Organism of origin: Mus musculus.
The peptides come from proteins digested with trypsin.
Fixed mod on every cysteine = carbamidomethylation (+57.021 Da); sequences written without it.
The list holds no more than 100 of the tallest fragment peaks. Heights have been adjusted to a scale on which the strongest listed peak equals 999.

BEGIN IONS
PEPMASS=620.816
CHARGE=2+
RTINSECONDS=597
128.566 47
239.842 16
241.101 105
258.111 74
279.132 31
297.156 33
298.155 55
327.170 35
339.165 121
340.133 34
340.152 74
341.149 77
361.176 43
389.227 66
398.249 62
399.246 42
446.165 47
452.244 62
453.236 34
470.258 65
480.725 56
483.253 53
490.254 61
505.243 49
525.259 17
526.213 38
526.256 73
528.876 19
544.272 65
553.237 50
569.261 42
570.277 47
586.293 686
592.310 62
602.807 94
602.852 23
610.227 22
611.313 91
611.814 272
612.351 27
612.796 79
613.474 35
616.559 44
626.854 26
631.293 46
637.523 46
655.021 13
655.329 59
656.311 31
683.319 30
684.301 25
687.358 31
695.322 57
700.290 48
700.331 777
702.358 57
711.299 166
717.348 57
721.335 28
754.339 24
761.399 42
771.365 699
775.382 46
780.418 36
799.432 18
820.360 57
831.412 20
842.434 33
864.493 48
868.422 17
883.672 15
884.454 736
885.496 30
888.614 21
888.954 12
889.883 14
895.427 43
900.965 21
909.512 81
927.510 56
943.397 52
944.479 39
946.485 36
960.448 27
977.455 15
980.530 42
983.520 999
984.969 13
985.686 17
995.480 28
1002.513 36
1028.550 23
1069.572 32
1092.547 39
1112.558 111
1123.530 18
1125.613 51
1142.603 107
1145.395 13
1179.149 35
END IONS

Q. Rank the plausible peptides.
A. QEVLANPQDAR
Confidence: very high

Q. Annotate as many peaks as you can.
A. y_9+ = 983.520; y_6+ = 700.331; y_8+ = 884.454; y_7+ = 771.365; y_5+ = 586.293; p-H2O++ = 611.814; b_3-H2O+ = 339.165; y_10+ = 1112.558; b_2+ = 258.111; b_3-NH3+ = 340.152; b_4+ = 470.258; b_4-H2O+ = 452.244; b_6+ = 655.329; y_9-H2O++ = 483.253; y_3+ = 361.176; y_5-NH3+ = 569.261; b_4-NH3+ = 453.236; y_6-NH3+ = 683.319; b_9+ = 995.480; y_7-NH3+ = 754.339; b_9-H2O+ = 977.455

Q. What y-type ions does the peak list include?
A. y3, y5, y6, y7, y8, y9 and y10.

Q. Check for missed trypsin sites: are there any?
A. Missed sites: 0.

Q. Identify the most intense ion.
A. The peak at m/z 983.520 comes from y_9+, that is, the last 9 residues (VLANPQDAR), charge 1+.